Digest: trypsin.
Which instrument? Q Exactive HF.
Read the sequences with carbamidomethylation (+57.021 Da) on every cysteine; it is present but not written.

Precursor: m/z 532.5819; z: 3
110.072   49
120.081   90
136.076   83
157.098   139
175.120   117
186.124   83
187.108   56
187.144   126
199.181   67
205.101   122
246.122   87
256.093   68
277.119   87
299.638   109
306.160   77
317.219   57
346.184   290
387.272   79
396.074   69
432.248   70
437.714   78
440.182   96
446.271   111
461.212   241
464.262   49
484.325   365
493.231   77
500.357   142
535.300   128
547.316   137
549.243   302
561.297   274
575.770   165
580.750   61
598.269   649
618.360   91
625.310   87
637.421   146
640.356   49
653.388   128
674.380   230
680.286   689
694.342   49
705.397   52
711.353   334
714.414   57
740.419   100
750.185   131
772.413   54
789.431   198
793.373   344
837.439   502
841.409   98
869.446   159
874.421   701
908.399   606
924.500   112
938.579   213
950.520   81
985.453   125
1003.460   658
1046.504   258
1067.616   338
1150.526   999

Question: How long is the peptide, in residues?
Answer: Residues: 14.

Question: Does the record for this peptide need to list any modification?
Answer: Yes, the peptide has deamidation on N10.

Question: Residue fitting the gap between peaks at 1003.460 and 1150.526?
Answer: For a gap of 147.066, the match is phenylalanine (F), with residue mass 147.068.

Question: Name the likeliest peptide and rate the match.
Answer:
* TMNVFEYIHN(deam)GGGR - 0.99

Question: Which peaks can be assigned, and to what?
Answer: imm(H) = 110.072, imm(F) = 120.081, imm(Y) = 136.076, y(1) = 175.120, a(2) = 205.101, internal FE = 277.119, y(6)++ = 299.638, y(4) = 346.184, y(8)++ = 437.714, internal FEY = 440.182, y(5) = 461.212, y(9)-H2O++ = 493.231, y(10)++ = 575.770, y(6) = 598.269, y(11)++ = 625.310, y(7) = 711.353, y(8) = 874.421, y(9)-H2O = 985.453, y(9) = 1003.460, y(10) = 1150.526